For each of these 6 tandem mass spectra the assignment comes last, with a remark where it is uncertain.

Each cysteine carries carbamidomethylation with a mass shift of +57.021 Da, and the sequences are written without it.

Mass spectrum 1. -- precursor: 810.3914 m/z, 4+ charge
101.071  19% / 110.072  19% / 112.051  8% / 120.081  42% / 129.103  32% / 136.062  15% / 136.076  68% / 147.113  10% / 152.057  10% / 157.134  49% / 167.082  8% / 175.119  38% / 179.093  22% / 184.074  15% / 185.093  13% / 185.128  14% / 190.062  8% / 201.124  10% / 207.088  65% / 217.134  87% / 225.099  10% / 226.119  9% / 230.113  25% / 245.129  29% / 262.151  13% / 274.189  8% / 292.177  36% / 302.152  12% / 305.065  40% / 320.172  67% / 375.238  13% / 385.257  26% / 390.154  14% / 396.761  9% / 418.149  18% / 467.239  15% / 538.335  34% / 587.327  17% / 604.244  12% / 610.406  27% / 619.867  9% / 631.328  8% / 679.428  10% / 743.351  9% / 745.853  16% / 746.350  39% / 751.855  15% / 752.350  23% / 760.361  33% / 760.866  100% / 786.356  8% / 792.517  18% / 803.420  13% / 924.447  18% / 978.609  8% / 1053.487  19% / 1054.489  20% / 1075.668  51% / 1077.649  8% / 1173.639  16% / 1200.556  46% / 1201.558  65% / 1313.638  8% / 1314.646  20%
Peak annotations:
mz,ion
175.119,y1
385.257,y3
610.406,y5
1173.639,y10
587.327,y10 2+
185.128,b2
679.428,y6-H3PO4
792.517,y7-H3PO4
396.761,y7-H3PO4 2+
978.609,y9-H3PO4
1075.668,y10-H3PO4
538.335,y10-H3PO4 2+
619.867,y11-H3PO4 2+
157.134,a2
302.152,internal-PFG
101.071,imm(Q)
120.081,imm(F)
136.076,imm(Y)
Peptide call: ALPFGSEDARS[+79.9663]PTYVTQYPSVLS[+79.9663]PKPLR picked at isotope +2
ID confidence: 35%
Runners-up: ALPFGS[+79.9663]EDARSPTYVTQYPSVLS[+79.9663]PKPLR picked at isotope +2 (prob. 15%); ALPFGSEDARSPTYVT[+79.9663]QYPSVLS[+79.9663]PKPLR picked at isotope +2 (prob. 15%); ALPFGSEDARSPTY[+79.9663]VTQYPSVLS[+79.9663]PKPLR picked at isotope +2 (prob. 10%)
Neutral mass: 3237.536 Da (M+2 peak)

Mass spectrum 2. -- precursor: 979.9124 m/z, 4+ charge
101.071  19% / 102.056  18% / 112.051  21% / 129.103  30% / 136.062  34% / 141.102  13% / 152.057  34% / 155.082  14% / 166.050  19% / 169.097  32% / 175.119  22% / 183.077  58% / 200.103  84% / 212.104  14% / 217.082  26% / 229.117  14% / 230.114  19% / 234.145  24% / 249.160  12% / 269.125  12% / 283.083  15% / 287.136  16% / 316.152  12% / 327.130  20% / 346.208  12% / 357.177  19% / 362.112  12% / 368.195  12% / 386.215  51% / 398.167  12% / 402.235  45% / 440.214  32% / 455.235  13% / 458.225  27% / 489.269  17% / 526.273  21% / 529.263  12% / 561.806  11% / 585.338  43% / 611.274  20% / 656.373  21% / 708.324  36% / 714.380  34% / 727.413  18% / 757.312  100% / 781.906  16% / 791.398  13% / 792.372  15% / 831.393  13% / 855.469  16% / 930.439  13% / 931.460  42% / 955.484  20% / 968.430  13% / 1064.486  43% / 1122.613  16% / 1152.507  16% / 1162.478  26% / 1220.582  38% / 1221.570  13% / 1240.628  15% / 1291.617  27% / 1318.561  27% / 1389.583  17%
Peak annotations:
mz,ion
234.145,y2
402.235,y4
489.269,y5
714.380,y8
955.484,y11
1240.628,y14
200.103,b2
287.136,b3
129.103,y1-H2O
781.906,y17-H3PO4 2+
183.077,b2-NH3
269.125,b3-H2O
398.167,b4-H2O
316.152,internal-SEV
440.214,internal-PTSPG
458.225,internal-EVTQ
101.071,imm(Q)
102.056,imm(E)
Peptide call: AQSEVTQNGVNYHDDDDLSS[+79.9663]PRS[+79.9663]PTSPGSPGASPASK picked at isotope +1
ID confidence: 20%
Runners-up: AQSEVTQNGVNYHDDDDLSS[+79.9663]PRSPTS[+79.9663]PGSPGASPASK picked at isotope +1 (prob. 15%); AQSEVT[+79.9663]QNGVNYHDDDDLSSPRS[+79.9663]PTSPGSPGASPASK picked at isotope +1 (prob. 10%); AQSEVT[+79.9663]QNGVNYHDDDDLSSPRSPTS[+79.9663]PGSPGASPASK picked at isotope +1 (prob. 5%)
Neutral mass: 3915.620 Da (M+1 peak)

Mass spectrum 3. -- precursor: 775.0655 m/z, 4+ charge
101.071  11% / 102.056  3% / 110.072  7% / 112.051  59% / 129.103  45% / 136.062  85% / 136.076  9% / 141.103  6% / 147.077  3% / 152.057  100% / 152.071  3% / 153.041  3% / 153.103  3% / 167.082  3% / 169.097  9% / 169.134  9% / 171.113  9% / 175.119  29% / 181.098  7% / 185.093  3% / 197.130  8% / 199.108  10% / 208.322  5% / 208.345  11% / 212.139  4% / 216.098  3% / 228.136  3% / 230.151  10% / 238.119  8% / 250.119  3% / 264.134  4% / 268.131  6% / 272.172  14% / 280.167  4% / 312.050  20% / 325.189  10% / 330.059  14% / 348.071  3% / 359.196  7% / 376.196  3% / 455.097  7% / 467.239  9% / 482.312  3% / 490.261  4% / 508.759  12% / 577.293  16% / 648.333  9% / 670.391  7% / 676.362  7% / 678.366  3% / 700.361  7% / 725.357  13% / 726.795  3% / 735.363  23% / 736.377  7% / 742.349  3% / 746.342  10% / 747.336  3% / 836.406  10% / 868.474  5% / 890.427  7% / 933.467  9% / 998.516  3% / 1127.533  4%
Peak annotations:
mz,ion
175.119,y1
490.261,y4
577.293,y5
648.333,y6
735.363,y7
836.406,y8
933.467,y9
467.239,y9 2+
230.151,b2
359.196,b3
746.342,b7
508.759,y10-H3PO4 2+
212.139,b2-H2O
102.056,imm(E)
110.072,imm(H)
Peptide call: TKEGNTDPS[+79.9663]S[+79.9663]TSHPTSPVT[+79.9663]PTSASSLDR
ID confidence: 30%
Runners-up: TKEGNTDPS[+79.9663]ST[+79.9663]SHPTSPVT[+79.9663]PTSASSLDR (prob. 15%); TKEGNTDPSS[+79.9663]T[+79.9663]SHPTSPVT[+79.9663]PTSASSLDR (prob. 10%); TKEGNTDPS[+79.9663]S[+79.9663]TSHPTS[+79.9663]PVTPTSASSLDR (prob. 10%)
Neutral mass: 3096.233 Da

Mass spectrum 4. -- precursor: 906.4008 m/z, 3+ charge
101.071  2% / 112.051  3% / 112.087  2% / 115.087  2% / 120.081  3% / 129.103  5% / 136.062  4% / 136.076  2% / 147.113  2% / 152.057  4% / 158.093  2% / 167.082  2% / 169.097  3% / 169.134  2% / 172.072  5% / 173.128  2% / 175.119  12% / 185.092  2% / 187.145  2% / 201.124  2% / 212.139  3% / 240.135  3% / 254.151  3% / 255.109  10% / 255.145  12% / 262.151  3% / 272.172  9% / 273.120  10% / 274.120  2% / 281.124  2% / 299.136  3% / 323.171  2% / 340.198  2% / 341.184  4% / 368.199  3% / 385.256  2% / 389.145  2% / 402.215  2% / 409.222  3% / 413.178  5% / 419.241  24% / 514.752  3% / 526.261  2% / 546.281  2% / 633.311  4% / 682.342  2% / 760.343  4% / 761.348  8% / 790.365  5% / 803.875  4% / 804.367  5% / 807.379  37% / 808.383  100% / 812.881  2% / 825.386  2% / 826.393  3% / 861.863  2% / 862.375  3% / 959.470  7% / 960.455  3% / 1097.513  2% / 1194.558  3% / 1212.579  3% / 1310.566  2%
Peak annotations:
mz,ion
175.119,y1
262.151,y2
409.222,y3
546.281,y4
633.311,y5
959.470,y8
1310.566,y11
861.863,y15 2+
172.072,b2
273.120,b3
158.093,y1-NH3
514.752,y9-H3PO4 2+
1212.579,y11-H3PO4
812.881,y15-H3PO4 2+
255.109,b3-H2O
526.261,b6-H3PO4
281.124,internal-PSN-H2O
299.136,internal-PSN
413.178,internal-PSNN
101.071,imm(Q)
112.087,imm(R-NH3)
120.081,imm(F)
Peptide call: GNTLAS[+79.9663]IASVPSNNPSS[+79.9663]PTQSHFSR picked at isotope +1
ID confidence: 60%
Runners-up: GNTLASIAS[+79.9663]VPSNNPSS[+79.9663]PTQSHFSR picked at isotope +1 (prob. 30%)
Protein: RNA binding protein Jsn1 (NCU06199, Q7SBC4) | Neutral mass: 2716.181 Da (M+1 peak)

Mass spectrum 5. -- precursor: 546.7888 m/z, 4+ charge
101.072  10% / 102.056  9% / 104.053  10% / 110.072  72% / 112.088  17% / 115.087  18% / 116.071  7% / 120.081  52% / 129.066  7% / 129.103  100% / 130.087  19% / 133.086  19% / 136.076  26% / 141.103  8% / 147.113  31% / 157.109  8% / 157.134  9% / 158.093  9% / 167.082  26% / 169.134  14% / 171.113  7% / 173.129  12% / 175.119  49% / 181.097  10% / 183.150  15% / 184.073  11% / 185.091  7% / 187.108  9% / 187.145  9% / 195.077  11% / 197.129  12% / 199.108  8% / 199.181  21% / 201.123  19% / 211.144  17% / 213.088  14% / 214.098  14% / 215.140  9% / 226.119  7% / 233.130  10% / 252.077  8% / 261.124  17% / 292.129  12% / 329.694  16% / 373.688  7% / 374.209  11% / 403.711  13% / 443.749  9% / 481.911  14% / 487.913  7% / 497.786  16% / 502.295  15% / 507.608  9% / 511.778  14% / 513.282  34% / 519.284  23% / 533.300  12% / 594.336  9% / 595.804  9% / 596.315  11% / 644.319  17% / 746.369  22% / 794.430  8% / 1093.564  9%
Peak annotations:
mz,ion
147.113,y1
746.369,y7
373.688,y7 2+
1093.564,y10
129.103,y1-H2O
130.087,y1-NH3
169.134,b3-H2O 2+
199.181,a2
101.072,imm(Q)
102.056,imm(E)
110.072,imm(H)
136.076,imm(Y)
Peptide call: LLKPY[+79.9663]LPSPPLHPSEQASK picked at isotope +2
ID confidence: 30%
Runners-up: LLKPYLPS[+79.9663]PPLHPSEQASK picked at isotope +2 (prob. 30%)
Neutral mass: 2183.126 Da (M+2 peak)

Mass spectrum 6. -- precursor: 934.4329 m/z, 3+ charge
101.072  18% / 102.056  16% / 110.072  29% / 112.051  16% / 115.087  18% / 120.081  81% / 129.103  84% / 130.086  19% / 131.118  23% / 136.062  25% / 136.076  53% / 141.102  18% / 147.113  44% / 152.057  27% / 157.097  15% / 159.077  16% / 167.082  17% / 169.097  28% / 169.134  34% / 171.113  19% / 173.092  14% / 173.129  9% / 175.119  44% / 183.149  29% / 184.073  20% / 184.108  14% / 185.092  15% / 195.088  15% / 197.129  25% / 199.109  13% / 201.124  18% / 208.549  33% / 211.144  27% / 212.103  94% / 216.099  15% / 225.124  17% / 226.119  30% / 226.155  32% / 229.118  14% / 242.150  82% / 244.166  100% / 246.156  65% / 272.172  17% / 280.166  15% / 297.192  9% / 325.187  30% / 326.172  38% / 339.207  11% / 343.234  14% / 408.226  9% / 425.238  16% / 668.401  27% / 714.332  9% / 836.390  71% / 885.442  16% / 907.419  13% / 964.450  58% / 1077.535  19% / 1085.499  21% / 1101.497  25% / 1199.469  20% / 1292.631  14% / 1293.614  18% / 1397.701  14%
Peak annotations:
mz,ion
175.119,y1
246.156,y2
836.390,y8
964.450,y10
1077.535,y11
1292.631,y13
195.088,b2
216.099,y4-NH3 2+
1085.499,b11-H3PO4
226.119,internal-GAP
242.150,internal-LGA
325.187,internal-IPN
101.072,imm(Q)
110.072,imm(H)
136.076,imm(Y)
Peptide call: GHSKSMSTSS[+79.9663]IPNISQLGAPYGASDAR picked at isotope +2
ID confidence: 20%
Runners-up: GHS[+79.9663]KSMSTSSIPNISQLGAPYGASDAR picked at isotope +2 (prob. 15%); GHSKS[+79.9663]MSTSSIPNISQLGAPYGASDAR picked at isotope +2 (prob. 15%); GHSKSMS[+79.9663]TSSIPNISQLGAPYGASDAR picked at isotope +2 (prob. 15%)
Neutral mass: 2800.277 Da (M+2 peak)

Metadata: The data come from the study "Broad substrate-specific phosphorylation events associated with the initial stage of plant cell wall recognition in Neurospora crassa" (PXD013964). Sample species: Neurospora crassa. Protein cleavage by trypsin. Instrument of acquisition: Q Exactive.